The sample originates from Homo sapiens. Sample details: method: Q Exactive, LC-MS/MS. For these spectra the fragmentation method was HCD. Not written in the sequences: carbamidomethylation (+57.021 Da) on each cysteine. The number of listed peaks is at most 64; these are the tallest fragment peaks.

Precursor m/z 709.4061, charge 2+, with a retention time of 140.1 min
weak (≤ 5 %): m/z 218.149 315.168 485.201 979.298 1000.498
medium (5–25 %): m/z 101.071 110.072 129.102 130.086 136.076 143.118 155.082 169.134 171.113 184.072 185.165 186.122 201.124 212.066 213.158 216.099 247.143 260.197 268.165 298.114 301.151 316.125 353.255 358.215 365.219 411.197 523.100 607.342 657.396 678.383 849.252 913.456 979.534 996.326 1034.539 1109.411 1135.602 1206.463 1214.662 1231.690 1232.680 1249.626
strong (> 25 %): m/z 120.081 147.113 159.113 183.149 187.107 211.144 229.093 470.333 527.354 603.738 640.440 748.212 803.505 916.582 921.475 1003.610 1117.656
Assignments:
a2: 159.113
y7: 803.505
y5: 527.354
y6: 640.440
y8: 916.582
internal PI: 211.144
b2: 187.107
internal PI-CO: 183.149
y1: 147.113
y9: 1003.610
internal NN: 229.093
y4: 470.333
y10: 1117.656
internal LG-CO: 143.118
y1-H2O: 129.102
y2: 260.197
y11: 1231.690
immonium Y: 136.076
y1-NH3: 130.086
internal NNS-H2O: 298.114
y11-NH3: 1214.662
internal LG: 171.113
internal NNS: 316.125
b3: 301.151
internal LGP: 268.165
internal SL: 201.124
internal GP: 155.082
y11-H2O²⁺: 607.342
b5-NH3: 485.201
internal NSL: 315.168
Assignment: SVNNSLYLGPILK
Chance of being right: 99%
Mass error: -0.0 ppm
Share of listed intensity explained: 67%
Protein's organism: Homo sapiens
Precursor neutral mass: 1416.798 Da
Stretches of unproven order: S1-V2, P10-I11